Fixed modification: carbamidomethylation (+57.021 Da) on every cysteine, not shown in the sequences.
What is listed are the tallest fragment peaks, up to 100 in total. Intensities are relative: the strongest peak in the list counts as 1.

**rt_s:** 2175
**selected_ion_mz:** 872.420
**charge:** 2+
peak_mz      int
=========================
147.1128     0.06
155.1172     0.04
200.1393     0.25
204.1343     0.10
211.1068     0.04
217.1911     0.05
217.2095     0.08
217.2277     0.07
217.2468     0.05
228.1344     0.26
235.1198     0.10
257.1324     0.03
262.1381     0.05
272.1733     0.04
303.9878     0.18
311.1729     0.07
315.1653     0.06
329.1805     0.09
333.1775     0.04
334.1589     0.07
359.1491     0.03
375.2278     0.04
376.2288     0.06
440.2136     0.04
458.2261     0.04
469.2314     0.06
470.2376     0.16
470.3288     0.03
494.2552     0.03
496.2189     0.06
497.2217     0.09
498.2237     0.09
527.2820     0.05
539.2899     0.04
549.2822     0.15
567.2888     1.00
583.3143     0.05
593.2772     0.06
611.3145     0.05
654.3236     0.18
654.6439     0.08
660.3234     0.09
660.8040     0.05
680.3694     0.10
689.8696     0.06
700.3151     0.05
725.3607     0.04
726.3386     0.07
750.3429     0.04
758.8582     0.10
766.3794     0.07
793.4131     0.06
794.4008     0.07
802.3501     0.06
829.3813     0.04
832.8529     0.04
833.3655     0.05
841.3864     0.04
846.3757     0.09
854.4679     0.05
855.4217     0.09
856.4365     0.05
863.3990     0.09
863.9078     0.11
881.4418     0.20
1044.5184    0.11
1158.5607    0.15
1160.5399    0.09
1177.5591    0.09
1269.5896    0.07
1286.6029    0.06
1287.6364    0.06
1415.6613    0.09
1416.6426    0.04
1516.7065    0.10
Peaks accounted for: 567.2888: y5; 228.1344: b2; 200.1393: a2; 881.4418: y8; 470.2376: y4; 549.2822: y5-18; 1158.5607: y10; 1044.5184: y9; 863.9078: parent-17^2+; 204.1343: y2; 758.8582: y13^2+; 680.3694: y6; 235.1198: internal-PH; 1516.7065: y13; 863.3990: b7; 1415.6613: y12; 1177.5591: b10; 846.3757: b7-17; 1160.5399: b10-17; 329.1805: b3; 311.1729: b3-18; 1269.5896: y11-17; 794.4008: y7; 1286.6029: y11; 315.1653: y3-18; 147.1128: y1; 700.3151: b6; 211.1068: b2-17; 750.3429: y13-17^2+; 440.2136: b4-18; 458.2261: b4; 333.1775: y3
Plausible peptides:
1. NLTEQNYSNIPHEGK [high, 99%]
PTMs: none; Theoretical neutral mass: 1742.8224 Da; Bonds covered: 13 of 14; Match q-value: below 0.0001; Order taken from the database: N1-L2

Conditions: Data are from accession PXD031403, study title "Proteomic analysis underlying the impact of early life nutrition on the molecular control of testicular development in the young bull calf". The origin of the sample is Bos taurus. Recorded for this sample: material: testes parenchyma. Digestion was done with trypsin. The peptide ions were fragmented by HCD; the mass spectrometer was Q Exactive.